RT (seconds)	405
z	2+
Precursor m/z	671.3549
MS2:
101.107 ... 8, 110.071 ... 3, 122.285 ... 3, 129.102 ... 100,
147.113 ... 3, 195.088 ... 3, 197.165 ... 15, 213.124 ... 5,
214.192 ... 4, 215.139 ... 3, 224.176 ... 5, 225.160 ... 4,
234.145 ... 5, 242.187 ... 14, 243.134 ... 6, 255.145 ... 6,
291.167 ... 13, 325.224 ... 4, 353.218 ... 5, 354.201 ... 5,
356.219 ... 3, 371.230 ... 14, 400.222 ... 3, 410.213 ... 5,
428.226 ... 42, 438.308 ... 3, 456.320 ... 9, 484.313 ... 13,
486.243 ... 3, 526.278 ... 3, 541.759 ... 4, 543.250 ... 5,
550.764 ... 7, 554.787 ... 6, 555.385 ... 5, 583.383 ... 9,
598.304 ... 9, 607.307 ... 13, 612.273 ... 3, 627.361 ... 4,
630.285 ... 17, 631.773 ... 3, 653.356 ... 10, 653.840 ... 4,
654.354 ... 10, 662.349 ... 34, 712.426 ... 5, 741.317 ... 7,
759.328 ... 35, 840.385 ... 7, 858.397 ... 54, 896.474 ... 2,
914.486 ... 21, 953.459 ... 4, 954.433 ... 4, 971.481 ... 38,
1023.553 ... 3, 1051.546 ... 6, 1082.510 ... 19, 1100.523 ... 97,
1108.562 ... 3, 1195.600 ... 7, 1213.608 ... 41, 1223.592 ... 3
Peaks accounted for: 101.107 (a1), 110.071 (H immonium), 129.102 (y1-H2O), 147.113 (y1), 195.088 (internal-HG), 214.192 (a2), 215.139 (internal-IE-CO), 224.176 (b2-H2O), 225.160 (b2-NH3), 234.145 (y2), 242.187 (b2), 243.134 (internal-IE), 291.167 (y3), 353.218 (b3-H2O), 354.201 (b3-NH3), 356.219 (internal-IEI), 371.230 (b3), 410.213 (y4-H2O), 428.226 (y4), 456.320 (a4), 484.313 (b4), 486.243 (y9²⁺), 526.278 (b9²⁺), 541.759 (y10-H2O²⁺), 543.250 (y5), 550.764 (y10²⁺), 554.787 (b10²⁺), 555.385 (a5), 583.383 (b5), 598.304 (b11²⁺), 607.307 (y11²⁺), 612.273 (y6-H2O), 630.285 (y6), 662.349 (parent-H2O²⁺), 712.426 (b6), 741.317 (y7-H2O), 759.328 (y7), 840.385 (y8-H2O), 858.397 (y8), 896.474 (b8-H2O), 914.486 (b8), 971.481 (y9), 1023.553 (a9), 1051.546 (b9), 1082.510 (y10-H2O), 1100.523 (y10), 1108.562 (b10), 1195.600 (b11), 1213.608 (y11)
ID: KIEIVESDHGSK
Match confidence: confident
PTMs: none
Monoisotopic mass: 1340.6936 Da
Precursor error: +1.2 ppm
Share of listed intensity explained: 90%
Bonds covered: 11 of 11
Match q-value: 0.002

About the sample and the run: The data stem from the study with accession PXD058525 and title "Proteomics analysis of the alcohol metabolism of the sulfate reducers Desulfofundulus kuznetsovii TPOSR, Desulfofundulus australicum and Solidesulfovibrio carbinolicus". Proteolysis was carried out with trypsin. Spectra from Orbitrap Exploris 480, fragmentation method HCD.